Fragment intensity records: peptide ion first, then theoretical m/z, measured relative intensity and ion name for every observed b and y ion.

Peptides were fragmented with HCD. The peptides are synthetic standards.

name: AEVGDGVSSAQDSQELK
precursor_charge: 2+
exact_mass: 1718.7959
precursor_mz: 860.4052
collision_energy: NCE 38
mass_to_charge: [147.113, 201.087, 260.197, 300.155, 357.177, 389.239, 472.204, 517.298, 529.225, 604.330, 719.357, 847.416, 918.453, 1005.485, 1092.517, 1191.585, 1248.607, 1363.634, 1420.655]
ab: [12.1, 100.0, 19.1, 9.1, 4.4, 11.3, 3.4, 9.9, 7.0, 39.8, 22.9, 13.3, 20.5, 24.4, 62.6, 7.7, 11.8, 3.6, 8.8]
label: ["y1", "b2", "y2", "b3", "b4", "y3", "b5", "y4", "b6", "y5", "y6", "y7", "y8", "y9", "y10", "y11", "y12", "y13", "y14"]

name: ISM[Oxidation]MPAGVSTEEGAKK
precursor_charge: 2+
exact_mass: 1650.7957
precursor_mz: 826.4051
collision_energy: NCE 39
mass_to_charge: [147.113, 275.208, 346.245, 348.159, 403.266, 532.309, 762.399, 849.431, 1005.521, 1076.558, 1173.611, 1304.651]
ab: [37.6, 33.9, 22.1, 79.3, 50.0, 40.3, 34.4, 92.7, 60.0, 35.2, 100.0, 24.9]
label: ["y1", "y2", "y3", "b3", "y4", "y5", "y7", "y8", "y10", "y11", "y12", "y13"]

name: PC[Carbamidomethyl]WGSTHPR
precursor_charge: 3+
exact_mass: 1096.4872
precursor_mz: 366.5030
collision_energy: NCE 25
mass_to_charge: [175.119, 205.119, 258.091, 272.172, 299.159, 327.670, 409.231, 420.709, 500.725, 510.278, 597.310, 654.332]
ab: [33.2, 17.1, 33.1, 100.0, 6.7, 6.0, 31.2, 36.2, 48.3, 25.0, 8.6, 70.3]
label: ["y1", "y3++", "b2", "y2", "y5++", "y6++", "y3", "y7++", "y8++", "y4", "y5", "y6"]

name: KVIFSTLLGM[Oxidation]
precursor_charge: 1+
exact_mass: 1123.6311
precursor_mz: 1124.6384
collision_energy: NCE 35
mass_to_charge: [166.053, 223.075, 228.171, 336.159, 341.255, 449.243, 488.323, 550.291, 575.355, 637.323, 676.403, 784.391, 789.487, 897.475, 902.571, 959.592]
ab: [16.9, 29.4, 8.9, 43.5, 40.3, 59.8, 37.5, 5.1, 21.6, 4.0, 50.6, 3.9, 100.0, 1.7, 68.2, 16.0]
label: ["y1", "y2", "b2", "y3", "b3", "y4", "b4", "y5", "b5", "y6", "b6", "y7", "b7", "y8", "b8", "b9"]

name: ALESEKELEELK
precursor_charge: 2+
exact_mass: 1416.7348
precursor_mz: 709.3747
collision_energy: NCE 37
mass_to_charge: [147.113, 185.128, 260.197, 314.171, 389.239, 401.203, 444.755, 509.277, 515.259, 518.282, 530.246, 552.793, 617.314, 631.366, 636.322, 658.341, 673.856, 760.409, 787.383, 888.504, 900.467, 1017.546, 1029.510, 1104.578, 1158.552, 1233.621, 1271.637]
ab: [69.7, 100.0, 65.2, 17.5, 13.8, 5.8, 8.0, 1.2, 0.6, 24.0, 5.9, 14.5, 13.0, 31.8, 0.8, 4.3, 11.3, 34.3, 18.6, 31.2, 9.7, 11.6, 9.3, 33.5, 6.9, 23.4, 0.7]
label: ["y1", "b2", "y2", "b3", "y3", "b4", "y7++", "y8++", "b9++", "y4", "b5", "y9++", "y10++", "y5", "b11++", "b6", "y11++", "y6", "b7", "y7", "b8", "y8", "b9", "y9", "b10", "y10", "b11"]

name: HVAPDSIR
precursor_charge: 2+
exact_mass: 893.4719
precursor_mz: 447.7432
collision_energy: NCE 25
mass_to_charge: [175.119, 237.135, 288.203, 294.161, 308.172, 375.235, 490.262, 520.251, 587.315, 607.283, 658.352, 720.367, 757.420]
ab: [4.1, 58.1, 0.3, 1.3, 8.9, 11.8, 1.2, 4.3, 21.7, 1.2, 100.0, 1.1, 29.0]
label: ["y1", "b2", "y2", "y5++", "b3", "y3", "y4", "b5", "y5", "b6", "y6", "b7", "y7"]

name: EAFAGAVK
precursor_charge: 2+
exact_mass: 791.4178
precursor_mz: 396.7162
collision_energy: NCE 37
mass_to_charge: [147.113, 201.087, 246.181, 296.676, 317.218, 374.240, 445.277, 592.345, 663.382]
ab: [100.0, 15.0, 83.3, 1.7, 19.0, 77.8, 77.5, 12.4, 1.2]
label: ["y1", "b2", "y2", "y6++", "y3", "y4", "y5", "y6", "y7"]

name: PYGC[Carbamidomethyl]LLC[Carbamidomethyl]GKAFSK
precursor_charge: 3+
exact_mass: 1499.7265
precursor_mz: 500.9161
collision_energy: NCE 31
mass_to_charge: [147.113, 234.145, 261.123, 318.145, 319.187, 381.213, 399.202, 452.250, 455.744, 478.175, 512.286, 560.768, 580.345, 591.260, 592.302, 620.812, 637.367, 702.344, 704.344, 797.397, 910.482, 1023.566]
ab: [45.9, 18.7, 26.0, 11.9, 5.6, 14.4, 21.7, 26.8, 9.2, 40.9, 9.6, 4.4, 9.7, 46.6, 20.2, 100.0, 50.6, 85.9, 14.7, 87.5, 42.9, 17.9]
label: ["y1", "y2", "b2", "b3", "y6++", "y3", "y7++", "y4", "y8++", "b4", "y9++", "b10++", "y5", "b5", "y10++", "y11++", "y6", "y12++", "b6", "y7", "y8", "y9"]

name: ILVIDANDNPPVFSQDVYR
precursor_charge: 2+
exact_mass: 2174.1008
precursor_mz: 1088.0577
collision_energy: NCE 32
mass_to_charge: [175.119, 227.175, 326.244, 338.182, 437.251, 439.328, 552.278, 554.355, 555.783, 604.309, 625.392, 680.336, 767.368, 854.462, 914.437, 968.505, 1013.505, 1065.557, 1110.558, 1207.611, 1321.654, 1436.680, 1550.723, 1621.760, 1736.787, 1849.871]
ab: [6.7, 58.7, 32.9, 8.3, 15.6, 1.9, 7.2, 3.9, 0.8, 19.3, 2.4, 5.7, 20.2, 3.1, 24.0, 2.2, 4.0, 0.6, 28.7, 100.0, 25.4, 9.6, 9.6, 7.5, 9.8, 2.6]
label: ["y1", "b2", "b3", "y2", "y3", "b4", "y4", "b5", "y9++", "y10++", "b6", "y5", "y6", "b8", "y7", "b9", "y8", "b10", "y9", "y10", "y11", "y12", "y13", "y14", "y15", "y16"]

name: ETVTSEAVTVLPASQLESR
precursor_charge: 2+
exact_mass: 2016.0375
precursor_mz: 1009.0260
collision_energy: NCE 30
mass_to_charge: [175.119, 231.098, 262.151, 330.166, 391.194, 431.214, 504.278, 518.246, 647.288, 718.325, 790.405, 817.394, 887.458, 918.441, 1000.542, 1099.611, 1200.658, 1299.727, 1370.764, 1499.806, 1586.838, 1687.886]
ab: [4.9, 3.4, 7.8, 4.3, 2.1, 5.6, 1.6, 1.4, 4.9, 12.2, 3.1, 6.3, 100.0, 4.4, 69.0, 24.6, 58.1, 21.1, 15.1, 5.6, 4.6, 2.6]
label: ["y1", "b2", "y2", "b3", "y3", "b4", "y4", "b5", "b6", "b7", "y7", "b8", "y8", "b9", "y9", "y10", "y11", "y12", "y13", "y14", "y15", "y16"]